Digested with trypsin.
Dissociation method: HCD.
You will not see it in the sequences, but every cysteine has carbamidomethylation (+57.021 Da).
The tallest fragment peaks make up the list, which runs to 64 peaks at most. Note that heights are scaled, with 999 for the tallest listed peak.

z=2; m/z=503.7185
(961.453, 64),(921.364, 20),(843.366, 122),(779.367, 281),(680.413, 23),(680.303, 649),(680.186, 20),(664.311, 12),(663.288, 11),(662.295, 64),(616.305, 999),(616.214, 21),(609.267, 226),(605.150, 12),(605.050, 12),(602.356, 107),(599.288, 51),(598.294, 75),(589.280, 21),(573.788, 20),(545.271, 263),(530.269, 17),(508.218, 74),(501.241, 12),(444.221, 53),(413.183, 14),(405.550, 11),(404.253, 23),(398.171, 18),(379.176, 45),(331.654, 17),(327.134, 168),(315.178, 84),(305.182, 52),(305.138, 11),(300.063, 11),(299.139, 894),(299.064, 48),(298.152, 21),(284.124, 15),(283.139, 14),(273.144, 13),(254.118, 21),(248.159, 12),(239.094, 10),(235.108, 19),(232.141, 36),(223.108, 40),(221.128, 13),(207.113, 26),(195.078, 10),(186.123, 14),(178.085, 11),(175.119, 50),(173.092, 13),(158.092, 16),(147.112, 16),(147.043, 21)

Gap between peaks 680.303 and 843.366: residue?
For a gap of 163.063, the match is tyrosine (Y), with residue mass 163.063.

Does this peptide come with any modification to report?
Yes. What should be reported: oxidation on M6.

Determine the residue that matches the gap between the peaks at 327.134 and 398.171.
The two peaks differ by 71.037; this matches alanine (A), residue mass 71.037.

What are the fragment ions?
y1 175.119, y2 232.141, y3 379.176, y4 508.218, y5 609.267, y5²⁺ 305.138, y6 680.303, y7 843.366, b2 327.134, b3 398.171, y1-NH3 158.092, y3-CH4SO 315.178, y4-CH4SO 444.221, y5-CH4SO 545.271, y6-CH4SO 616.305, y6-H2O 662.295, y6-H2O²⁺ 331.654, y7-CH4SO 779.367, y7-H2O²⁺ 413.183, a2 299.139, internal AT 173.092, internal YA-CO 207.113, internal YA 235.108

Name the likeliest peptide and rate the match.
#1 YYATEM[Oxidation]GR (confidence 99%)

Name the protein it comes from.
Acyl-coenzyme A dehydrogenase (AZI86_12850, A0A150WJ15, Bdellovibrio bacteriovorus), residues 462 to 469; number of other genes with the same peptide: 1.

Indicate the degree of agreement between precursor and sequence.
Referenced to the computed m/z of 503.7186, the error is -0.1 ppm.

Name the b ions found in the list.
b2 and b3.

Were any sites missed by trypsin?
Zero.